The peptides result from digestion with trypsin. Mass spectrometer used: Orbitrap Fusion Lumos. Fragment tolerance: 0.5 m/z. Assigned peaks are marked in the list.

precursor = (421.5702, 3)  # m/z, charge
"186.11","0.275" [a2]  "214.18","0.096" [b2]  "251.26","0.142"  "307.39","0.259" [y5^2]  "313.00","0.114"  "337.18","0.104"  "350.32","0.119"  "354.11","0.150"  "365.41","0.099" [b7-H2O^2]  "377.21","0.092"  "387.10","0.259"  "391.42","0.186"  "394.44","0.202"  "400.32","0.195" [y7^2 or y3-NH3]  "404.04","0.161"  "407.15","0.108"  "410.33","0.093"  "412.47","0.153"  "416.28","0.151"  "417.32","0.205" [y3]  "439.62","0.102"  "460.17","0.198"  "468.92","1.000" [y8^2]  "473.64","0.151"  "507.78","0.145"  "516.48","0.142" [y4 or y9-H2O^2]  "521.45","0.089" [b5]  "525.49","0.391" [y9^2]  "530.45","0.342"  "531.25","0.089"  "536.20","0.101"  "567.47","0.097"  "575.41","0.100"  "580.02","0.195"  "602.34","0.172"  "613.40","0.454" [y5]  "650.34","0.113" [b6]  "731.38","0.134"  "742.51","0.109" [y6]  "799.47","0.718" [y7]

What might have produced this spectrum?
NVIHGEPVKNR [almost certain]

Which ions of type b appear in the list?
b2, b5 and b6.

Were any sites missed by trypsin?
1 missed, following K9.

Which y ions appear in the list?
y3, y5, y6, y7, y8 and y9.